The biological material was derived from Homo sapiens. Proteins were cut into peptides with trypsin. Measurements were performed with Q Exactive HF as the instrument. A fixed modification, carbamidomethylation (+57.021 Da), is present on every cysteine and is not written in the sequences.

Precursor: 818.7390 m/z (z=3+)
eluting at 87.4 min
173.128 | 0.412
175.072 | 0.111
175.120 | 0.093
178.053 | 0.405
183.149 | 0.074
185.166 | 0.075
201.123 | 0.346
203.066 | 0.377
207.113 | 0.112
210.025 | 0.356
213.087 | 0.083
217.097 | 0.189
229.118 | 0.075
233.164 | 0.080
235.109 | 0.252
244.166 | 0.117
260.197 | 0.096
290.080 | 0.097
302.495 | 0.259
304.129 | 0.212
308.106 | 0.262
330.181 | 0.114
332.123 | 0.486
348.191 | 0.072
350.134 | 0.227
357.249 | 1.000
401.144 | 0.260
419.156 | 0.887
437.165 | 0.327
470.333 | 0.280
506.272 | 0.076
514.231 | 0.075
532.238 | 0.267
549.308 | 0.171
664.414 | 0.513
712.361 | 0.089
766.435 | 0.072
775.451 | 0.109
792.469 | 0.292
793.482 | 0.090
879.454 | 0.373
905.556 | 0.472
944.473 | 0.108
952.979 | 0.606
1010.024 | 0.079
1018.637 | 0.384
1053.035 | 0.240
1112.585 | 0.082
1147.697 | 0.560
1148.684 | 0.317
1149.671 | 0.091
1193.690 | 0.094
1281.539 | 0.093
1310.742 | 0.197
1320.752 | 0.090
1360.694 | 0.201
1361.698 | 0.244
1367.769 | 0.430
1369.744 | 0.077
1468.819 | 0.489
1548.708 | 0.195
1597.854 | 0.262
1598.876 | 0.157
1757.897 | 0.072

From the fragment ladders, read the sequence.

Precursor neutral mass is 2453.195 Da (m/z 818.7390, charge state 3+).

y ions, from the C-terminus, starting at water plus a proton (19.018):
y2 260.197: +241.179 = possibly K + L/I
y3 357.249: +97.052 = P
y4 470.333: +113.084 = L/I
y6 664.414: +194.081 = possibly G + H
y7 792.469: +128.055 = Q
y8 905.556: +113.087 = L/I
y9 1018.637: +113.081 = L/I
y10 1147.697: +129.060 = E
y11 1310.742: +163.045 = Y
y12 1367.769: +57.027 = G
y13 1468.819: +101.050 = T
y14 1597.854: +129.035 = E
y15 1757.897: +160.043 = C(+57.02)
Final y -> MH+: 696.31 = unidentified residues

b series, N-terminal end first, starting from the mass of a proton (1.007):
b2 203.066: +202.059 = possibly A + M, or D + S
b3 350.134: +147.068 = F
b4 437.165: +87.031 = S

Joining the ladders at b 437.165 and y 1757.897: 260.15 = possibly F + L/I

Reading, N- to C-terminus: [202.059 Da]FS[260.15 Da]CETGYELLQ[194.081 Da]LP[241.179 Da] (unresolved stretches are given as masses). Any L could be I.

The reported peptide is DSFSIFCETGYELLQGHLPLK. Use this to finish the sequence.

DS weighs 202.059, for the gap of 202.059.
IF weighs 260.152, for the gap of 260.15.
GH weighs 194.080, for the gap of 194.081.
LK weighs 241.179, for the gap of 241.179.
The peptide's calculated mass is 2453.194 Da.

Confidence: 99%
Fragment ions:
357.249  y3
419.156  b4-H2O
952.979  y16^2+
1147.697  y10
664.414  y6
1468.819  y13
332.123  b3-H2O
905.556  y8
1367.769  y12
173.128  SI-CO internal
1018.637  y9
203.066  b2
879.454  y15^2+
201.123  SI internal
437.165  b4
792.469  y7
470.333  y4
532.238  b5-H2O
308.106  FC internal
1597.854  y14
235.109  SF internal
1053.035  y18^2+
350.134  b3
1310.742  y11
217.097  SF-H2O internal
330.181  FSI-H2O internal
207.113  SF-CO internal
175.072  a2
775.451  y7-NH3
944.473  y16-NH3^2+
290.080  CE internal
260.197  y2
1757.897  y15
348.191  FSI internal